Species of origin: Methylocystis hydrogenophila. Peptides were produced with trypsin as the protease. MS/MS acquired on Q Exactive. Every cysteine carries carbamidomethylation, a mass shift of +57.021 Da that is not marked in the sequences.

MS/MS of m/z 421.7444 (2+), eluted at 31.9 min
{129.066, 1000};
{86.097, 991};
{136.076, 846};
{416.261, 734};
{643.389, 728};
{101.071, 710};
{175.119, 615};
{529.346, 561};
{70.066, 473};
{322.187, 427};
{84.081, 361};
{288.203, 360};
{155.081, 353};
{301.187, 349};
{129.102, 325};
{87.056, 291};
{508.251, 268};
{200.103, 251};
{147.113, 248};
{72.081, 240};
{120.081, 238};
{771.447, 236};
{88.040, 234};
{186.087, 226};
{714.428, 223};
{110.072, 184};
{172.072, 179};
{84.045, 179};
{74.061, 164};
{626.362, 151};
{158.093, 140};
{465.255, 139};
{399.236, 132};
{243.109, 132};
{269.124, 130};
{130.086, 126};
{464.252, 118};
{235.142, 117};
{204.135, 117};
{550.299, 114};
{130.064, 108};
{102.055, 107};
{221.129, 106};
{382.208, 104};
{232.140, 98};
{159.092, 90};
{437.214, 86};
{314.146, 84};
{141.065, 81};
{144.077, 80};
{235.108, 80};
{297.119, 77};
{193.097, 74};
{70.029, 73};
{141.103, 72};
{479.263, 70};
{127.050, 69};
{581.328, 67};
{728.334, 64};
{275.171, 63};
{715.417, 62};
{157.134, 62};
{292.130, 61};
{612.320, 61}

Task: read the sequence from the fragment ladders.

For the precursor at m/z 421.7444 in charge state 2+, the neutral mass is 841.474 Da.

y ions: C-terminus first, starting mass water plus a proton (19.018):
y1 175.119: +156.101 = R
y2 288.203: +113.084 = L/I
y3 416.261: +128.058 = Q
y4 529.346: +113.085 = L/I
y5 643.389: +114.043 = N
y6 714.428: +71.039 = A
y7 771.447: +57.019 = G
The gap from the last y ion to the whole peptide (MH+) is 71.03, which corresponds to A

Beginning at a proton (1.007), read the b ions from the N-terminus:
b(n) 129.066: +128.059 = a mass that would fit Q, or A + G
b(n) 200.103: +71.037 = A
b(n) 314.146: +114.043 = N

Match = AGANLQLR, mass (calc.) = 841.477 Da. These steps cannot tell L from I.

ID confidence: 0.99
Ions assigned: b2 = 129.066; Imm-L/I = 86.097; y3 = 416.261; y5 = 643.389; a2 = 101.071; y1 = 175.119; y4 = 529.346; y2 = 288.203; Imm-N = 87.056; b3 = 200.103; y7 = 771.447; internal AN = 186.087; y6 = 714.428; Imm-Q-NH3 = 84.045; y5-NH3 = 626.362; y1-NH3 = 158.093; y3-NH3 = 399.236; internal GAN = 243.109; b4 = 314.146; b4-NH3 = 297.119